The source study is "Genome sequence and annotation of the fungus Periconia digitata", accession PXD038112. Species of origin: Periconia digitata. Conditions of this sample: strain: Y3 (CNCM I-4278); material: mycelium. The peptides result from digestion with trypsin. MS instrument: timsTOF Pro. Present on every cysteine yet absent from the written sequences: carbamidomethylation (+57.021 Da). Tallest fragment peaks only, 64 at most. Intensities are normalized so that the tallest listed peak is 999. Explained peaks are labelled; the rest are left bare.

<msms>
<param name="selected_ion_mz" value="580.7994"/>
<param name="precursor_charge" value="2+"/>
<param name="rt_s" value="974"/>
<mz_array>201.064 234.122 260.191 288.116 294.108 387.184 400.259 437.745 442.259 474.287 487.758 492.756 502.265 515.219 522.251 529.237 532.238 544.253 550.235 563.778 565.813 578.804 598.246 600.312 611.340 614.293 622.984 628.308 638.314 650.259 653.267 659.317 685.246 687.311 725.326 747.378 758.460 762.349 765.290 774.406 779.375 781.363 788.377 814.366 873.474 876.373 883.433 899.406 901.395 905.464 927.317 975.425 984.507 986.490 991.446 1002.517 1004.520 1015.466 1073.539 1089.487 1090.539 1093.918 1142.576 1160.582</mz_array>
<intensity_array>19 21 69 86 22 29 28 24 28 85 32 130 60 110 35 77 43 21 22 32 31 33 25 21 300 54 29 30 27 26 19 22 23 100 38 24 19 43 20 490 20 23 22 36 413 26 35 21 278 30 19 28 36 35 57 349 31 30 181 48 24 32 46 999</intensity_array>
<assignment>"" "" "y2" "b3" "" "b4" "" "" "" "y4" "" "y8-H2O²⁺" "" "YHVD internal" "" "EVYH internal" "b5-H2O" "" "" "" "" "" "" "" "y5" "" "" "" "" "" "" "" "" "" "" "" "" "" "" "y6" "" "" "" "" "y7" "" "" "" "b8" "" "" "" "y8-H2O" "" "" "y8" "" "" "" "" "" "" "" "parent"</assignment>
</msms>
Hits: {"SAEVYHVDLK": 0.99}
Monoisotopic mass: 1159.5873 Da; Matched intensity: 68%; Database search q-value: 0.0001; Precursor neutral mass: 1159.584 Da; Cleavage: one end was not made by the enzyme; Stretches of unproven order: S1-A2, V7-D8, L9-K10